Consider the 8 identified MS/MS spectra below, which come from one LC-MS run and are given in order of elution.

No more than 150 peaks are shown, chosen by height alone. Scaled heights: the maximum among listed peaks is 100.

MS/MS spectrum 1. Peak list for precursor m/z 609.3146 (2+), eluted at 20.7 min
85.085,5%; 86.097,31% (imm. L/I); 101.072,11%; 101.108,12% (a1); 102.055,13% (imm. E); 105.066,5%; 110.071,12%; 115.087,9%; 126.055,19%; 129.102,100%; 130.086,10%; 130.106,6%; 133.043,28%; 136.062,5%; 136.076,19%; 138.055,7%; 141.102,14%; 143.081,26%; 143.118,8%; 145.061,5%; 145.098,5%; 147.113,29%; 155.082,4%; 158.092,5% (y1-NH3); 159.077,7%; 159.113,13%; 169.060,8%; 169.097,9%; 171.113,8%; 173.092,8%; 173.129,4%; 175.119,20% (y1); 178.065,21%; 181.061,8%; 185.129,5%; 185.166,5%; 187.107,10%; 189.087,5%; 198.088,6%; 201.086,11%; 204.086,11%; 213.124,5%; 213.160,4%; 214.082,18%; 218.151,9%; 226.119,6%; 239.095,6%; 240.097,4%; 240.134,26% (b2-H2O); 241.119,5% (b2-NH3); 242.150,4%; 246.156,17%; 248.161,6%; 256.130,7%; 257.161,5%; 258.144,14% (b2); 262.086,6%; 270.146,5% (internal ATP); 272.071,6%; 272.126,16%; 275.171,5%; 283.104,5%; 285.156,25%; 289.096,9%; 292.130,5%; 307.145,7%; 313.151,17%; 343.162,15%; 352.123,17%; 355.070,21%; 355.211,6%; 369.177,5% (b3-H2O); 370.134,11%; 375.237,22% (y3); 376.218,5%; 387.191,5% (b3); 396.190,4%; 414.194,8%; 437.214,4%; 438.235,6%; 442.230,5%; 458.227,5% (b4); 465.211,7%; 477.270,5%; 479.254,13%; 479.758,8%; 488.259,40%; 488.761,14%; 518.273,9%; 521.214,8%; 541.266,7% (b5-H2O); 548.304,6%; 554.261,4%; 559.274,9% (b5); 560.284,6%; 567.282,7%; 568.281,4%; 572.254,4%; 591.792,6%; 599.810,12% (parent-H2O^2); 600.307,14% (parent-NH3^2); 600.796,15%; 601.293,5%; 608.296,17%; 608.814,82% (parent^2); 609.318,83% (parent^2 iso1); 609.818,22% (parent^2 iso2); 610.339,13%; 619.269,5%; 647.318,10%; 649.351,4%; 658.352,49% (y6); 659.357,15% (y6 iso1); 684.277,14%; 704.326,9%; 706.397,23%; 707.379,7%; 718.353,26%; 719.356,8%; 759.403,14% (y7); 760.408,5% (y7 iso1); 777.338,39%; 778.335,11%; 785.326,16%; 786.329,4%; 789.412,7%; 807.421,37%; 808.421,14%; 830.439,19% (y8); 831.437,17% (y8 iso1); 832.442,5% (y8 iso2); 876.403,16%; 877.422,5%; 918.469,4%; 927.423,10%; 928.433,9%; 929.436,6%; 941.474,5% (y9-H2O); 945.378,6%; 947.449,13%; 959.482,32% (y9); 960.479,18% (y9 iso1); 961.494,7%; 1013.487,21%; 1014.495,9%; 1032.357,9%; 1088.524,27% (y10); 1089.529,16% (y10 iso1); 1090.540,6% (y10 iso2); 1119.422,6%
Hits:
- KEEATPADLSR as its M+1 isotope [high]
- KEEATPADISR as its M+1 isotope [very low]
The sequence fits with Ile and with Leu.

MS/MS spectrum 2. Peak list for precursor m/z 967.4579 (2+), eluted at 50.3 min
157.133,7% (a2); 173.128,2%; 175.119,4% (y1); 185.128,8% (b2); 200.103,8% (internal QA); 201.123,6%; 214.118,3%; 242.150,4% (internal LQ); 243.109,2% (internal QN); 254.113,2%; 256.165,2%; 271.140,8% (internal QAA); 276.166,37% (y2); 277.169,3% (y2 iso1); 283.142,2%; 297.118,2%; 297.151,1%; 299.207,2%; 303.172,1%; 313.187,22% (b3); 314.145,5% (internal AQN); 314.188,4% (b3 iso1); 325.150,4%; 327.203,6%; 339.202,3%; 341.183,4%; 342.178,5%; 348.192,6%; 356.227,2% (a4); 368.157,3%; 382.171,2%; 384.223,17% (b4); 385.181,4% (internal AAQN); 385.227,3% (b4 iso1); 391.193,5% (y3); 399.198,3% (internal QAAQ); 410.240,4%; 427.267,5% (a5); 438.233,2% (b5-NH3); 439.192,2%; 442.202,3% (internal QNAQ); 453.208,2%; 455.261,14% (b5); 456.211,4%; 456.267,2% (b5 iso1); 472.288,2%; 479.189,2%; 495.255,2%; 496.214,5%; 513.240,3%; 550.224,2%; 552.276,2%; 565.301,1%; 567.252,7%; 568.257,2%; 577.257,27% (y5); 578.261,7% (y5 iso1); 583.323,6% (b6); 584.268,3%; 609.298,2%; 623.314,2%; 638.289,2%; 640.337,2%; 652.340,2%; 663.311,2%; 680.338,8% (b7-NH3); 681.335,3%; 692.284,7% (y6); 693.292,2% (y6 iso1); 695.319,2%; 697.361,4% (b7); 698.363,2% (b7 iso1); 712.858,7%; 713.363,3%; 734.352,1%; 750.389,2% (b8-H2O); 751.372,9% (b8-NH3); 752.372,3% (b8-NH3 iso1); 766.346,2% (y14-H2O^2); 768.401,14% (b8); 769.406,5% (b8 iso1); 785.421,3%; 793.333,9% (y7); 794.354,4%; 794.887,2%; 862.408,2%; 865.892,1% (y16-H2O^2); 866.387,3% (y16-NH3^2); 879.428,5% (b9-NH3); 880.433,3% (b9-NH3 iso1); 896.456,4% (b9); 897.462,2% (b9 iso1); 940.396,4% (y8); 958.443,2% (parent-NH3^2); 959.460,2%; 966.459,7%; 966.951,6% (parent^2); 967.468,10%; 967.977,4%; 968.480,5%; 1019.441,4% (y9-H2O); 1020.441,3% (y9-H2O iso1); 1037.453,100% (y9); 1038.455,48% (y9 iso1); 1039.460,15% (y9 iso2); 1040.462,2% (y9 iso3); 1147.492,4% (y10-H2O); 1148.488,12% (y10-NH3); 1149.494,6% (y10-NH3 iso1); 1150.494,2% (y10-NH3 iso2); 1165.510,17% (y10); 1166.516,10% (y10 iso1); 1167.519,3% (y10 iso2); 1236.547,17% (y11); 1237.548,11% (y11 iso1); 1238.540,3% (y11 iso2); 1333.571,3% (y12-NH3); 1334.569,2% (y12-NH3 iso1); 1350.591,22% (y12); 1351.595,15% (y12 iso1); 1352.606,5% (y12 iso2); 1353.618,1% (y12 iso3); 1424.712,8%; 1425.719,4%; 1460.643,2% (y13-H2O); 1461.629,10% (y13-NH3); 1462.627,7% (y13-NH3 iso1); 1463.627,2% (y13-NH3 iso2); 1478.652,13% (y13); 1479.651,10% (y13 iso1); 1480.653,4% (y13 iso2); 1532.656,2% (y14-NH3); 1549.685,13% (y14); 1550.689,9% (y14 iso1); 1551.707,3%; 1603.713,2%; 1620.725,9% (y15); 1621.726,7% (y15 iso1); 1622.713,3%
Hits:
- ALQAAQNAQPFTDGEDTR as its M+1 isotope [very high]

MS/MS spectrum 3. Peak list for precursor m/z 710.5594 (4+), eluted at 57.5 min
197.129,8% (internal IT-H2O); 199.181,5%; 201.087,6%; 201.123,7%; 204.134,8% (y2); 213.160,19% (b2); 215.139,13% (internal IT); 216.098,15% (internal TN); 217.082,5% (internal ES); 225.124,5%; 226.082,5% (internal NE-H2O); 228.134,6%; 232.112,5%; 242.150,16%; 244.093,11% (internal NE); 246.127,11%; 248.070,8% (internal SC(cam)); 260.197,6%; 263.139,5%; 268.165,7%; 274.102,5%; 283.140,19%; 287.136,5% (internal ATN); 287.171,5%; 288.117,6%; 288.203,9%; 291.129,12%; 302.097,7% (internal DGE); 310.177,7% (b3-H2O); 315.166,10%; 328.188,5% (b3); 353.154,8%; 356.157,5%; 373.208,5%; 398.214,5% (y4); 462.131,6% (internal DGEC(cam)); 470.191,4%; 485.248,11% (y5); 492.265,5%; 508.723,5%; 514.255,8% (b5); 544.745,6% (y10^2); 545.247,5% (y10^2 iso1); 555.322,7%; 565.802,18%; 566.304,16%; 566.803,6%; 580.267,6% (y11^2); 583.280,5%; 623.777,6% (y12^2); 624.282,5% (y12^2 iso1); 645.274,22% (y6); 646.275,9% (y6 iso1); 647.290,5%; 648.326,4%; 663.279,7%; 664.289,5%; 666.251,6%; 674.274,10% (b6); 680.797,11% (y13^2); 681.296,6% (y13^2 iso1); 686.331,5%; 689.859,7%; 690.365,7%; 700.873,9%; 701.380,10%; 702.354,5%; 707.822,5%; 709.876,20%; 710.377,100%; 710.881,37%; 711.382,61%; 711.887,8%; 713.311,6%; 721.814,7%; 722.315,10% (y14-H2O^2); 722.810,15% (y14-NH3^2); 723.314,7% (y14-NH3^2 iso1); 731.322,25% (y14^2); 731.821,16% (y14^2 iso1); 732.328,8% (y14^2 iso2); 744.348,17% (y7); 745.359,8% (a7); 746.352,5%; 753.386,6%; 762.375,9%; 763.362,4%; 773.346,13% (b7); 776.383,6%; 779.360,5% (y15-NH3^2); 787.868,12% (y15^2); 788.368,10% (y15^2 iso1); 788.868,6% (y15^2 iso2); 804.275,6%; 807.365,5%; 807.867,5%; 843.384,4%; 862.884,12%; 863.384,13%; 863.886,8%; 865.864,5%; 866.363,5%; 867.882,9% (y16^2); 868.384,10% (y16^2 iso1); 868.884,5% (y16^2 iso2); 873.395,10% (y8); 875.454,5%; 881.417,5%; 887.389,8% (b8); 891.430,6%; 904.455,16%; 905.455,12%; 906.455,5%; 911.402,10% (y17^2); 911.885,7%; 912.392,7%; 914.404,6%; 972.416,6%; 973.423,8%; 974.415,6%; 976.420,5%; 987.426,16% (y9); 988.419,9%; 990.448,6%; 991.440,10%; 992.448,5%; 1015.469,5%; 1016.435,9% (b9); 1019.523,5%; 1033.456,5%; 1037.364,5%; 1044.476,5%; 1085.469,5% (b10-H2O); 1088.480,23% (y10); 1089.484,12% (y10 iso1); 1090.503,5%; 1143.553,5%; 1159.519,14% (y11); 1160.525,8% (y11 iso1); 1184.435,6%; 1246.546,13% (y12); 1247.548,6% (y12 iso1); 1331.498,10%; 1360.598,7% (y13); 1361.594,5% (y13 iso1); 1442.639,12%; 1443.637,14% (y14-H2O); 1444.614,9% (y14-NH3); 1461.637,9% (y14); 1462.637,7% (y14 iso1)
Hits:
- VIDGEC(cam)VNESC(cam)ITNSATNEVC(cam)SGHGK as its M+2 isotope [very high]

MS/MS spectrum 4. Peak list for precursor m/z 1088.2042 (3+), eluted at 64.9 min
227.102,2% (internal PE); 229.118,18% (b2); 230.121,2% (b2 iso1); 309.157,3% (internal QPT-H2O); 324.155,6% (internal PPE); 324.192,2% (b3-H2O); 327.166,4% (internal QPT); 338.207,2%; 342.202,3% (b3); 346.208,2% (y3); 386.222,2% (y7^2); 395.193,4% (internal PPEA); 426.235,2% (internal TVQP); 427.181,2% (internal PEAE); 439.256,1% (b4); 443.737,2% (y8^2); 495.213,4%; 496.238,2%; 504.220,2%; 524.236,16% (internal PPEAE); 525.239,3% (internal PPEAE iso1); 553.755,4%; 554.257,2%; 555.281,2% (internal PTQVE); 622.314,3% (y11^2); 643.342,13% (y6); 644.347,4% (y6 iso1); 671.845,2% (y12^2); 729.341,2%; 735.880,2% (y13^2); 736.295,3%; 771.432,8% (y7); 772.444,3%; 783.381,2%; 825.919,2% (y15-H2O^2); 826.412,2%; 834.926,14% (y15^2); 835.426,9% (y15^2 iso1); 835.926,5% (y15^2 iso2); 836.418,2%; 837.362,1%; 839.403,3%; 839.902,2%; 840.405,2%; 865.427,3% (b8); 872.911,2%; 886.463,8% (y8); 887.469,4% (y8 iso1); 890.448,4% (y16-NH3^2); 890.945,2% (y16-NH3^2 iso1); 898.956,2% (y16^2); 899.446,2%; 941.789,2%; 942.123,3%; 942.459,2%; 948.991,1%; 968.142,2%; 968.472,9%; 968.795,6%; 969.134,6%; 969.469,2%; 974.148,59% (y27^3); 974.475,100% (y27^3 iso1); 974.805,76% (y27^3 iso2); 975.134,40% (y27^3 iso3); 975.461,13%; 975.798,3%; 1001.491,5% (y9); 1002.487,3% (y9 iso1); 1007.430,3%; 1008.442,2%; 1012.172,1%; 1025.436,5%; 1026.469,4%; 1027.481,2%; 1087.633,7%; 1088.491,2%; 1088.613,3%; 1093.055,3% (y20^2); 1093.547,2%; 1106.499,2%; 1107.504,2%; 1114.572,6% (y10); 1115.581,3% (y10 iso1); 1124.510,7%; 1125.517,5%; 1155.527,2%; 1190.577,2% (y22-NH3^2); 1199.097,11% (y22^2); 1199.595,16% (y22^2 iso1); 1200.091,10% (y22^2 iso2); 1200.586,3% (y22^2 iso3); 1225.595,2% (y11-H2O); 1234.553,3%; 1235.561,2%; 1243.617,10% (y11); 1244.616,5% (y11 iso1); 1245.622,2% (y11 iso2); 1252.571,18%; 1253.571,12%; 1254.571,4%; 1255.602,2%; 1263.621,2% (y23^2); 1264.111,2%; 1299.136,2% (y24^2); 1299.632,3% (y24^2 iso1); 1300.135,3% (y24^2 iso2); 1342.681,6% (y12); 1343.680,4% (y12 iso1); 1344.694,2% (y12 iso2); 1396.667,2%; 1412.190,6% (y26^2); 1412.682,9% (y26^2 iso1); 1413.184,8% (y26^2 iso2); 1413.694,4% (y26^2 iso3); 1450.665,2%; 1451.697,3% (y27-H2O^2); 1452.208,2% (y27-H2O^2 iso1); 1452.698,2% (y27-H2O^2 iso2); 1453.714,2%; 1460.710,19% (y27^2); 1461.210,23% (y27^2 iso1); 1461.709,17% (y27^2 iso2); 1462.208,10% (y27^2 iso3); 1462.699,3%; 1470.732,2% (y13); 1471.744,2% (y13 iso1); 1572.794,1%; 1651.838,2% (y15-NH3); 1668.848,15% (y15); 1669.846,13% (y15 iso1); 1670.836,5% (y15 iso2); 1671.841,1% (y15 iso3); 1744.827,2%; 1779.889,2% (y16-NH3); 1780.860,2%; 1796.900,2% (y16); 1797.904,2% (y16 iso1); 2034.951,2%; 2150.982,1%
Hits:
- EVIPPEAEPDTSTVQPTQVELDDKPAEQAK as its M+1 isotope [very high]

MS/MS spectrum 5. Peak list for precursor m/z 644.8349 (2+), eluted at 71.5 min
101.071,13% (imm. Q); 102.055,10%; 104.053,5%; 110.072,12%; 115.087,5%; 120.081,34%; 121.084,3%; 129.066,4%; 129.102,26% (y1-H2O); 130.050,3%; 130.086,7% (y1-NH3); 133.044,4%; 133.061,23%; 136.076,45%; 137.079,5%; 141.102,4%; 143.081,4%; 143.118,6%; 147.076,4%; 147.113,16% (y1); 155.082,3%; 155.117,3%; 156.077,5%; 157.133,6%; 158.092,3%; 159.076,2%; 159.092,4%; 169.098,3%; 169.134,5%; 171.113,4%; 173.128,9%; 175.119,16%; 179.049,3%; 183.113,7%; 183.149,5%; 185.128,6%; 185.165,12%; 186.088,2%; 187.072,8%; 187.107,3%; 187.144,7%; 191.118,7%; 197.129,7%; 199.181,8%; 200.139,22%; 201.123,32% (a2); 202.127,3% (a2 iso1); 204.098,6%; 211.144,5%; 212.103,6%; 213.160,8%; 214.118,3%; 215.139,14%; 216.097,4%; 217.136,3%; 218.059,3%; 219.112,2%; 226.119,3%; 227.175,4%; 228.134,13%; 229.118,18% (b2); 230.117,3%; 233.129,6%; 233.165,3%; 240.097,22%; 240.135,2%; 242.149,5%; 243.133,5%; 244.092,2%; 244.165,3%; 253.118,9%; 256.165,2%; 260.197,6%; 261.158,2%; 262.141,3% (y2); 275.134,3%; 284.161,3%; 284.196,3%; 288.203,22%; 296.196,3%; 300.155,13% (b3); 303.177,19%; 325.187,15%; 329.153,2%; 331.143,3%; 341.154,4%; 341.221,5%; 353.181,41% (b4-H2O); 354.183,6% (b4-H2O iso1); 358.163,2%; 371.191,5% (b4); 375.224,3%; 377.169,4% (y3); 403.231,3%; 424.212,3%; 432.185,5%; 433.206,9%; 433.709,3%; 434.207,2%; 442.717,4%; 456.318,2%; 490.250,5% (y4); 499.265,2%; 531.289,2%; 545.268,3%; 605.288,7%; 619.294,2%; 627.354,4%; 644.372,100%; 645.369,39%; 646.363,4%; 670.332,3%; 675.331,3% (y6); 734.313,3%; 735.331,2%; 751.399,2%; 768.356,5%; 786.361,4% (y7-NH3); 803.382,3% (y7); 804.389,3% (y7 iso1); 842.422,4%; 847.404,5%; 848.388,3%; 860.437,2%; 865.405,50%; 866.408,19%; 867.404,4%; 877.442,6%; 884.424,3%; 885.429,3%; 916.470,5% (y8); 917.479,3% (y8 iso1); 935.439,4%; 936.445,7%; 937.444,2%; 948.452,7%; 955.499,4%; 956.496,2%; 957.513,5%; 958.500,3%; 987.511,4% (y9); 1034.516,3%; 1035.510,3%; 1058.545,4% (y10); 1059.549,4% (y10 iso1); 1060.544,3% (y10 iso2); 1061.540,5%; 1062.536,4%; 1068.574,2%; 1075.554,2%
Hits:
- DIAALQNAIDDK as its M+2 isotope [very high]

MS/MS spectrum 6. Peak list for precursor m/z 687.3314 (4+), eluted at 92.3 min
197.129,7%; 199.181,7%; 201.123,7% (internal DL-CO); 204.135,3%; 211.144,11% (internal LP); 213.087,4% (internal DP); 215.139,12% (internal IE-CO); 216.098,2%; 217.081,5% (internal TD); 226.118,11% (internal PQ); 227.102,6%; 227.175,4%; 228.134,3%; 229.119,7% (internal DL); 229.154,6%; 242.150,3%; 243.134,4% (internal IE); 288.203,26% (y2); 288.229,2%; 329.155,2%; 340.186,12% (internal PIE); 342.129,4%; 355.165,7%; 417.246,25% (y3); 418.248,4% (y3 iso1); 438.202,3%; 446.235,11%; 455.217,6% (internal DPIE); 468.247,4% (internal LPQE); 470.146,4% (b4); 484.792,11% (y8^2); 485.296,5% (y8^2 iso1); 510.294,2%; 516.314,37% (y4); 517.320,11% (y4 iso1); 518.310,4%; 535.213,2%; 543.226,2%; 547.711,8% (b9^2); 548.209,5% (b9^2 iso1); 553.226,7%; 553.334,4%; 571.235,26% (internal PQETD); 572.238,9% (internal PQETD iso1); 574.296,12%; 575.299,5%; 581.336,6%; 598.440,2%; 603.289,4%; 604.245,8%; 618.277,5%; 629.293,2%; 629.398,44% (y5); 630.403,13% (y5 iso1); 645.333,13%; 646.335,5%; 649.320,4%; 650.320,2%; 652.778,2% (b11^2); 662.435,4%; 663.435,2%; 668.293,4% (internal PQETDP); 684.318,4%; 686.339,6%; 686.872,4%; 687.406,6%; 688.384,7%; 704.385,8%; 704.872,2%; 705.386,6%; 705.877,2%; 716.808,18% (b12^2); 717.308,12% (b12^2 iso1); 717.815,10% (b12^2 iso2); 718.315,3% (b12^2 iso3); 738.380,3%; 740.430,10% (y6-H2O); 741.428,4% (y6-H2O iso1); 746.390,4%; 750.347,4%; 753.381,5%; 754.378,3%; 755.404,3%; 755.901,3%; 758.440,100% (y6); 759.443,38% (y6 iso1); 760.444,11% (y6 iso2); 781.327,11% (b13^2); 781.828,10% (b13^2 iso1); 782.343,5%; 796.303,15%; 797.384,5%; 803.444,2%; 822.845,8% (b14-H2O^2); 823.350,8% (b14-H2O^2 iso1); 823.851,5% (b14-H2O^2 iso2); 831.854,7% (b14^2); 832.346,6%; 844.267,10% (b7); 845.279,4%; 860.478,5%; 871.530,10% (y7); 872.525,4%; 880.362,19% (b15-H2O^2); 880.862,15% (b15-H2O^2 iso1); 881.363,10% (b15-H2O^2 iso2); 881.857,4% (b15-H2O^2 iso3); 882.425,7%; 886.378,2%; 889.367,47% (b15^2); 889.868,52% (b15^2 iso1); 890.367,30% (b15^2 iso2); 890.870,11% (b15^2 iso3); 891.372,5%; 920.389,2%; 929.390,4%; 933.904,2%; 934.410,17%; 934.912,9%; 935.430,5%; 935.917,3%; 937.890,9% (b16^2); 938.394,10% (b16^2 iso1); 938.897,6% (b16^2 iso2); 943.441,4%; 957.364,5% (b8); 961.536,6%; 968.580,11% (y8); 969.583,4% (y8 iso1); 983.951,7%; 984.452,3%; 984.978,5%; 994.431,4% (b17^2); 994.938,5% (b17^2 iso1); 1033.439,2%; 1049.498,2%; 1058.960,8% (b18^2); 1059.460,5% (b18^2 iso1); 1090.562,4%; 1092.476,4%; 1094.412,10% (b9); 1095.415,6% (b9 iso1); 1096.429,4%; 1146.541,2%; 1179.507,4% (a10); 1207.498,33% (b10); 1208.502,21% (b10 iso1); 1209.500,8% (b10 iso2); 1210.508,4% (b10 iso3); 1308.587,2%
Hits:
- DC(cam)GHC(cam)VDLHLPQETDPIELVELR as its M+1 isotope [very high]

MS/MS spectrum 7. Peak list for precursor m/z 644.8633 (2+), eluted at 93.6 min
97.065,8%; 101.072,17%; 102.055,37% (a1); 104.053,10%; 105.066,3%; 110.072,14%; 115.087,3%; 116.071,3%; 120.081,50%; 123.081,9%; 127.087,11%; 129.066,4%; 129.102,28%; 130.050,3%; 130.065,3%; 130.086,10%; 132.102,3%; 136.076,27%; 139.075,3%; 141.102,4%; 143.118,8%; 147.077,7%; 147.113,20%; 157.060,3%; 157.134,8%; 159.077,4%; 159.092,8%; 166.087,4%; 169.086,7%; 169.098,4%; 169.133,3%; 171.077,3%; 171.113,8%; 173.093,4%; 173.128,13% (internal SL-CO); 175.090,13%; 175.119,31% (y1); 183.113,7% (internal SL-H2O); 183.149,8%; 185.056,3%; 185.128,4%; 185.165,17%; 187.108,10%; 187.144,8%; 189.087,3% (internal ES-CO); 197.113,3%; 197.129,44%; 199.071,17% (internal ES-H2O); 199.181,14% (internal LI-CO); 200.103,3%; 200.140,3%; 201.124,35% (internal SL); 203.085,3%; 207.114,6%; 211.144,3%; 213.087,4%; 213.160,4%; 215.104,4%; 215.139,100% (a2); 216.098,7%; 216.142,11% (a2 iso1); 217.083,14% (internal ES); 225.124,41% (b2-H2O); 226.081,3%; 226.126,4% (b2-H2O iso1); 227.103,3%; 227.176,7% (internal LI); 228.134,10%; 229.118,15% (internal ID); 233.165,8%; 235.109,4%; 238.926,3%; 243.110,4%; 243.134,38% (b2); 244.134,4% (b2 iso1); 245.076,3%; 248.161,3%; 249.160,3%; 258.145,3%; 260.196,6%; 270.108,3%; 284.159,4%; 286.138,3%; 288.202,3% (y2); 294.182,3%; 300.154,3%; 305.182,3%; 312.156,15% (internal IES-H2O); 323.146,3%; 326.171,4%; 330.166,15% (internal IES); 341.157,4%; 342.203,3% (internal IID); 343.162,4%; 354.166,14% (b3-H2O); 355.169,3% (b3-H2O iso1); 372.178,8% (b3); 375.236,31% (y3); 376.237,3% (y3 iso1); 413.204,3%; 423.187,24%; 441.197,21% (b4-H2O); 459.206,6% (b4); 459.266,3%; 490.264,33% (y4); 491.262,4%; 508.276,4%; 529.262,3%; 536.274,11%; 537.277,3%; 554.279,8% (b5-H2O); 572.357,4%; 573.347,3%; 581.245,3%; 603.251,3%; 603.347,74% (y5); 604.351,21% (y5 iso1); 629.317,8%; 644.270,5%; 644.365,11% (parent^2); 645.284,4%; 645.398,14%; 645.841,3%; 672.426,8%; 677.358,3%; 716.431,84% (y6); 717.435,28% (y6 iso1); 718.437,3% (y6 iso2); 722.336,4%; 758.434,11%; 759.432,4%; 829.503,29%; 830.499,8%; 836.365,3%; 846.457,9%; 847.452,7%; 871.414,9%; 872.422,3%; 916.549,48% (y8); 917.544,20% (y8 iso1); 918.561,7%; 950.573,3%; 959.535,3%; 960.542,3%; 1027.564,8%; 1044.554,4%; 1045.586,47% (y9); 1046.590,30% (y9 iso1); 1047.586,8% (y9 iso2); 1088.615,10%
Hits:
- EIESLIIDSLR as its M+1 isotope [very high]

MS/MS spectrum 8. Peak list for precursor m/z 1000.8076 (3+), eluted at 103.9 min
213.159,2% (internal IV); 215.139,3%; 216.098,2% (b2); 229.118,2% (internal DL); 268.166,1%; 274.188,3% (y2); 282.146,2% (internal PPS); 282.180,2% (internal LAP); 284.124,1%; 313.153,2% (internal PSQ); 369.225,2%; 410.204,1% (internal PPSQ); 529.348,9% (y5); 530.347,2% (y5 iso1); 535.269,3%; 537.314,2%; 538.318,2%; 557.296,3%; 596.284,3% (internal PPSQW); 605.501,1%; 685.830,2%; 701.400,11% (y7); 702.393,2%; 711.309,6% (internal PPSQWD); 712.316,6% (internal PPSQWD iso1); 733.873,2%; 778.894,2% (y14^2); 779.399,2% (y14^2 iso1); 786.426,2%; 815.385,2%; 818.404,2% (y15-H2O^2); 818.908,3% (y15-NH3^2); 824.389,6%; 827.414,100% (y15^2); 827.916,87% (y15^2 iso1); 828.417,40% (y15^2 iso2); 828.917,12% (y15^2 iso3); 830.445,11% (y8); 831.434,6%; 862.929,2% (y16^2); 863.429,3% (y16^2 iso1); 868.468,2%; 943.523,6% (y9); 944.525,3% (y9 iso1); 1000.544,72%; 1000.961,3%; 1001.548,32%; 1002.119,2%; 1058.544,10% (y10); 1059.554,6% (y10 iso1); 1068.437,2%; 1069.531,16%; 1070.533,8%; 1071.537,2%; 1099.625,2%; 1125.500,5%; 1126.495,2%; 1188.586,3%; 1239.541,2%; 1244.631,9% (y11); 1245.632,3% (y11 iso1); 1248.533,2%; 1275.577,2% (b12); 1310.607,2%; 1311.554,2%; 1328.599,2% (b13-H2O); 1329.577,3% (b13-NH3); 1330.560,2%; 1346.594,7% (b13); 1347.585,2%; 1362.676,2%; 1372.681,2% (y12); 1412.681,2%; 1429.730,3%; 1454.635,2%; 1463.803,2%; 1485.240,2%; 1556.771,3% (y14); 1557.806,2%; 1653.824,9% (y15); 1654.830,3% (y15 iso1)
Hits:
- TNSGLEDLDC(cam)GLAPPSQWDIEGDAAIVR as its M+1 isotope [high]

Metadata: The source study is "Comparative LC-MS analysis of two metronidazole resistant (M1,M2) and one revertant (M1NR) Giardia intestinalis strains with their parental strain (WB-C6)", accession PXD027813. Sample species: Giardia lamblia ATCC 50803. The protein sample was treated with trypsin for digestion. Instrument used: Q Exactive Plus. Fragmentation used: HCD.